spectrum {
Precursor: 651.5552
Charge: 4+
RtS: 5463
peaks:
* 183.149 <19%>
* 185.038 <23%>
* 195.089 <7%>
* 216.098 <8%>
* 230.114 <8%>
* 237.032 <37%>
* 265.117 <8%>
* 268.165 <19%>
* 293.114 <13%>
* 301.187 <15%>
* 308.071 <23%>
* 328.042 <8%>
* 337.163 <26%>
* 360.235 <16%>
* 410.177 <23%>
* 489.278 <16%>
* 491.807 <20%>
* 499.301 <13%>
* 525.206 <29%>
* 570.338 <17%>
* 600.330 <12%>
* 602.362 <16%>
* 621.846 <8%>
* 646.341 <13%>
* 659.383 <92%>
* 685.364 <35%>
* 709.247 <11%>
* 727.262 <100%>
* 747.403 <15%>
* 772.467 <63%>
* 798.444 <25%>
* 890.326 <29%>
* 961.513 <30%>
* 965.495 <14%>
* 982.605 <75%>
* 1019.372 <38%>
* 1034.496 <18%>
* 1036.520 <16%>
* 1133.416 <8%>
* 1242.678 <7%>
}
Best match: HGSGADSDYENTQSGDPLLGLEGKR
Assignment confidence: 0.99
Alternatives: none in contention
Chemical formula: C107H167N33O43
Matched intensity: 60%
Bond coverage: 13 of 24
Protein: ARF GTPase-activating protein GIT1 (Git1, Q68FF6)
Position in protein: 599-623
Organism: Mus musculus
Measured neutral mass: 2602.192 Da
Order not fixed by the main ion series: H1-G2, S3-A5, S7-D8, T12-D16, P17-L18, G23-R25
Explained peaks: b2 195.089 | internal NT 216.098 | internal TQ 230.114 | internal YE-28 265.117 | internal YE 293.114 | y3 360.235 | b5 410.177 | y4 489.278 | y9^2+ 491.807 | b6 525.206 | y5 602.362 | y6 659.383 | b8-18 709.247 | b8 727.262 | y7 772.467 | b9 890.326 | y9 982.605 | b10 1019.372 | b11 1133.416

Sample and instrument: Derived from Mus musculus. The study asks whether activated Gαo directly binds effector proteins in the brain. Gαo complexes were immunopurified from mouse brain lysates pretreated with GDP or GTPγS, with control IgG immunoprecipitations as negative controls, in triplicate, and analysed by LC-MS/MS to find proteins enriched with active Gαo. Experimental condition: material: whole brain lysate immunoprecipitate; treatment: control IgG IP; extract: gel plug in-gel tryptic digest. The proteins were cleaved with trypsin. The measurements were made on Q Exactive Plus.